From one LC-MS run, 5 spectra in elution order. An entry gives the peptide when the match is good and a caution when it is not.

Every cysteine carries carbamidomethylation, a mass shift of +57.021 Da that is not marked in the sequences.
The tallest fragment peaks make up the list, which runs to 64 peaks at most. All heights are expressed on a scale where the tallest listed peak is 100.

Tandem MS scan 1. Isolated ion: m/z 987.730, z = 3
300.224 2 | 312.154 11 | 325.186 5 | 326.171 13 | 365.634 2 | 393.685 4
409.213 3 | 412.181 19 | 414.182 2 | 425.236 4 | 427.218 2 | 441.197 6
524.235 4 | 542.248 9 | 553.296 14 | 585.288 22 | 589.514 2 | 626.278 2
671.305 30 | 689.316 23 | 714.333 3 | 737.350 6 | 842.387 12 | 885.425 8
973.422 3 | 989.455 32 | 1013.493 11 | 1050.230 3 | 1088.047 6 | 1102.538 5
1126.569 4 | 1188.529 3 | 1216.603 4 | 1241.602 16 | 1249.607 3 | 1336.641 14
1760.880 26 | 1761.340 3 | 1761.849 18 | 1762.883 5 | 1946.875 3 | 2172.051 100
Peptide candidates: unassigned

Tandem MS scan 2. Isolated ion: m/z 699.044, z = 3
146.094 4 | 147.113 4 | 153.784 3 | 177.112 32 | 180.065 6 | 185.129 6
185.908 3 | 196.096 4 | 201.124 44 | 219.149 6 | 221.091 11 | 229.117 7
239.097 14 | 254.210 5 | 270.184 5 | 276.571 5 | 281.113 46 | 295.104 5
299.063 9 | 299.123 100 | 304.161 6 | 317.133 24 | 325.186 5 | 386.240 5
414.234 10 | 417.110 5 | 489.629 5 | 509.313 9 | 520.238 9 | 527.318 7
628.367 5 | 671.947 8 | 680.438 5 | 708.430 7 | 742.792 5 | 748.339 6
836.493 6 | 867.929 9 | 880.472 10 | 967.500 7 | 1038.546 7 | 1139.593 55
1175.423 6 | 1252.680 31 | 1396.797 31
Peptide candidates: not identified

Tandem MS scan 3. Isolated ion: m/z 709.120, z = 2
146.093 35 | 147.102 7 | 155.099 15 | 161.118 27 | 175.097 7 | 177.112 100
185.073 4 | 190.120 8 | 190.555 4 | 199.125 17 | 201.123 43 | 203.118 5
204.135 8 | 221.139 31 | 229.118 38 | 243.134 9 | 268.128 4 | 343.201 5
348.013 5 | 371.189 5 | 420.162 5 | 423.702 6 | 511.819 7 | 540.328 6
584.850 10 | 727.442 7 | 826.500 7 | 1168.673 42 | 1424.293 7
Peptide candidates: none found

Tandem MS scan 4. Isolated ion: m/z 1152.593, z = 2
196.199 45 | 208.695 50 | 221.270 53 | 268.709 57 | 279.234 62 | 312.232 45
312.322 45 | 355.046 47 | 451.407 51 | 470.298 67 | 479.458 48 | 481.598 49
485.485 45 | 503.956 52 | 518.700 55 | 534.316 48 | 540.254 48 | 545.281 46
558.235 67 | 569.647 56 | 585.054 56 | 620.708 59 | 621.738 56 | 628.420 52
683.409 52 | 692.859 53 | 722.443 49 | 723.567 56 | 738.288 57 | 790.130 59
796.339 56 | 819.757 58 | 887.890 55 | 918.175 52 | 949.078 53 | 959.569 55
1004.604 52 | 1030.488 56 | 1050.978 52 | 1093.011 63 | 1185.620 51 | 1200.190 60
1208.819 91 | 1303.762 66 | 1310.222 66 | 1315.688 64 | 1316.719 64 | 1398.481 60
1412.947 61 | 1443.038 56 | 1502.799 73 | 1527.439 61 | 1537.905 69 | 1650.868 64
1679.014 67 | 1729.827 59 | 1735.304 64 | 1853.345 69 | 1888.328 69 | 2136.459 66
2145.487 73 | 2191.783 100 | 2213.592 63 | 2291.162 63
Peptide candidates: unknown

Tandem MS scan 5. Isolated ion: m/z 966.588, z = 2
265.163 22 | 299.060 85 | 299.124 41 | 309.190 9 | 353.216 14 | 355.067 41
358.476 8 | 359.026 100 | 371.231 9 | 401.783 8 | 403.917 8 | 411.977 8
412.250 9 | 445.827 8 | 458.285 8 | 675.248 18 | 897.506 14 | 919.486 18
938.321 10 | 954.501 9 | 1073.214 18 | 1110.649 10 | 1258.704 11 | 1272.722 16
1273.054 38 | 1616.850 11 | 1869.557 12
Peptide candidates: unassigned

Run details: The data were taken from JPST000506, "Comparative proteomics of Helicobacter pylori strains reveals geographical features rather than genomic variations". Sample details: organism: Helicobacter pylori. Proteins were digested with trypsin.